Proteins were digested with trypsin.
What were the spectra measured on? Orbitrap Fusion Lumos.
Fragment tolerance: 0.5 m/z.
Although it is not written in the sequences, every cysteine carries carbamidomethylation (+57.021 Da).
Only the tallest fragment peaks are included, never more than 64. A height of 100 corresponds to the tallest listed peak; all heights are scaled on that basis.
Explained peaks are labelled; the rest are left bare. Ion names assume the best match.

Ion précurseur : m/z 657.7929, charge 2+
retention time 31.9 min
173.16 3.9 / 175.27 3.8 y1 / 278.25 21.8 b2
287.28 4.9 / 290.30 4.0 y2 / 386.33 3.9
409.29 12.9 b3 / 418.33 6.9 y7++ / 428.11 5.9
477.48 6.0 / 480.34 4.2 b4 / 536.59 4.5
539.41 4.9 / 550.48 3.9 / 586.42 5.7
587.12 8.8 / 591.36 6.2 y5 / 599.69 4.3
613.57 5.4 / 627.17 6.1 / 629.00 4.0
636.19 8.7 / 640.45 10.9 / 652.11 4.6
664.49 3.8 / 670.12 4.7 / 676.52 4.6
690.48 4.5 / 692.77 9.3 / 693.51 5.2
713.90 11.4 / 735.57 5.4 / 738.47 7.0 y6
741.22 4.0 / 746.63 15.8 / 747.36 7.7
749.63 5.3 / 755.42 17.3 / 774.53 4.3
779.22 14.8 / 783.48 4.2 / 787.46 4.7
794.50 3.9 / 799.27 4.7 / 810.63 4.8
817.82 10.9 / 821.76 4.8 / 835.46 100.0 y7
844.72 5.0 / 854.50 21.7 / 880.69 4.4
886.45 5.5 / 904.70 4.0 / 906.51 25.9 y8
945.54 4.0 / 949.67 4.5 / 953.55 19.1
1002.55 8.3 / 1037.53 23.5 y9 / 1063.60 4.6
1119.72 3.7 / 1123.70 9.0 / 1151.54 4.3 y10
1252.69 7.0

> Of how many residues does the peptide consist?
It has 11 residues.

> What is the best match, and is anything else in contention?
1. YNMAPFSVDDR [0.99]